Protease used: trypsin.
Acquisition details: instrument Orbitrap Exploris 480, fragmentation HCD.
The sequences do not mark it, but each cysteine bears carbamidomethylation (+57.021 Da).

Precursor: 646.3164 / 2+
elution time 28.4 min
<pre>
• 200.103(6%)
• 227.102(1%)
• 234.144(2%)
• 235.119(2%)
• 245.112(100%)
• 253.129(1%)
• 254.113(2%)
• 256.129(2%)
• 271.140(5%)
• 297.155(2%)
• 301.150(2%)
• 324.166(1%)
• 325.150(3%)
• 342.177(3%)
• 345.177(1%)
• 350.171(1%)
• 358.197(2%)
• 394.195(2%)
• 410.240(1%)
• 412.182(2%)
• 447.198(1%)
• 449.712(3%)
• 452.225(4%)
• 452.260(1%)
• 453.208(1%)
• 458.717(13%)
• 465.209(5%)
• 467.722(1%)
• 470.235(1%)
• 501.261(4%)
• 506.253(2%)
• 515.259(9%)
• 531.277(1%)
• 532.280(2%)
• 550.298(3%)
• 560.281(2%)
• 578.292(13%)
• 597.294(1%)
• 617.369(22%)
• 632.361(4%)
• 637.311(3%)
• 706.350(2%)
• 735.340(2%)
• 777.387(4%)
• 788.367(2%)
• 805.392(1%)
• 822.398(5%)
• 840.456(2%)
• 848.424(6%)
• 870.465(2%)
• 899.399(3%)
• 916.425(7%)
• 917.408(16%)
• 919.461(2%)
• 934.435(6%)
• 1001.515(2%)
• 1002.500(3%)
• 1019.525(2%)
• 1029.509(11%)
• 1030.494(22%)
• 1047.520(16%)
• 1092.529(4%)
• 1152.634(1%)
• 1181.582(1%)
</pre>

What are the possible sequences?
QAAAQPHTEIPE (99%)

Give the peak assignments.
245.112 -> y2 | 358.197 -> y3 | 822.398 -> y7 | 1092.529 -> y10 | 200.103 -> b2 | 271.140 -> b3 | 342.177 -> b4 | 470.235 -> b5 | 805.392 -> b8 | 934.435 -> b9 | 467.722 -> b9^2+ | 1047.520 -> b10 | 227.102 -> y2-18 | 253.129 -> b3-18 | 254.113 -> b3-17 | 324.166 -> b4-18 | 325.150 -> b4-17 | 452.225 -> b5-18 | 453.208 -> b5-17 | 788.367 -> b8-17 | 394.195 -> b8-18^2+ | 916.425 -> b9-18 | 917.408 -> b9-17 | 458.717 -> b9-18^2+ | 1029.509 -> b10-18 | 1030.494 -> b10-17 | 515.259 -> b10-18^2+ | 1019.525 -> a10 | 637.311 -> prec-18^2+ | 235.119 -> int PH | 297.155 -> int AQP | 465.209 -> int PHTE | 578.292 -> int PHTEI

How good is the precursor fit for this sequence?
Calc. m/z 646.3175, error -1.7 ppm.

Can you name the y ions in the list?
y2, y3, y7 and y10.

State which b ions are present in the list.
b2, b3, b4, b5, b8, b9 and b10.

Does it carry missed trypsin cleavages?
None were missed.